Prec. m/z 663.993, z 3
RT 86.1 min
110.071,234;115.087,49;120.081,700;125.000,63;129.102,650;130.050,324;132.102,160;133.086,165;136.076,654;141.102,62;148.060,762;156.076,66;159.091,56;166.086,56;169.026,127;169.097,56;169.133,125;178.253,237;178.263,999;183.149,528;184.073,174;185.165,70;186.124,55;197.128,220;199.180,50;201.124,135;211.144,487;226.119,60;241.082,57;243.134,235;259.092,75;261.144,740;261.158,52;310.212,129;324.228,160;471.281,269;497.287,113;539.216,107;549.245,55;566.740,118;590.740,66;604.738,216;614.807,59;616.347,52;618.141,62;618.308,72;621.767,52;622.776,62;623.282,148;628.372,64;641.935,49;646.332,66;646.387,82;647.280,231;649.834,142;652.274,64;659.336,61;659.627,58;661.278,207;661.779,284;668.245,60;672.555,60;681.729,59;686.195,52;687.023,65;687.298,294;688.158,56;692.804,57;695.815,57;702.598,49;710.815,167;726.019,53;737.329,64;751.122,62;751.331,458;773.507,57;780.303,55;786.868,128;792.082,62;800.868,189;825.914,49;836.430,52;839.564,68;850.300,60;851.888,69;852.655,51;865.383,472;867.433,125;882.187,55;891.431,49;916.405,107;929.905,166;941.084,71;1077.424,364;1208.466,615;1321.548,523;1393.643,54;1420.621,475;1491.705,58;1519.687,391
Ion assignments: y1 (148.06) | y2 (261.14) | y4 (471.28) | b9 (1077.42) | b9^2+ (539.22) | b10 (1208.47) | b10^2+ (604.74) | b11 (1321.55) | b11^2+ (661.28) | b12 (1420.62) | b12^2+ (710.82) | b13 (1519.69) | y1-18 (130.05) | y2-18 (243.13) | b3-18 (184.07) | b11-18^2+ (652.27) | internal VPI (310.21) | internal PII (324.23) | Y immonium (136.08) | b11^2+ M+1 (661.78)
Peptide call: SGGYYRYDDMLVVPIIE (confidence 90%)
Mods: none | Matched intensity: 39% | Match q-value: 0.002 | Source protein: Methylthioribulose-1-phosphate dehydratase (APIP, Q96GX9) | Organism: Homo sapiens | Measured neutral mass: 1988.957 Da | Residues whose order the peaks leave open: S1-D9, P14-I15

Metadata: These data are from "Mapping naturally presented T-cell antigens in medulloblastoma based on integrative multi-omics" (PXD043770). Sample: Homo sapiens. Experimental condition: material: brain tumor tissue; clinical group: medulloblastoma; extract: HLA class II immunoprecipitation (Tü39 and L243). Proteolytic digestion was not part of the sample preparation. For these measurements the instrument was Orbitrap Fusion Lumos and fragmentation was done by HCD.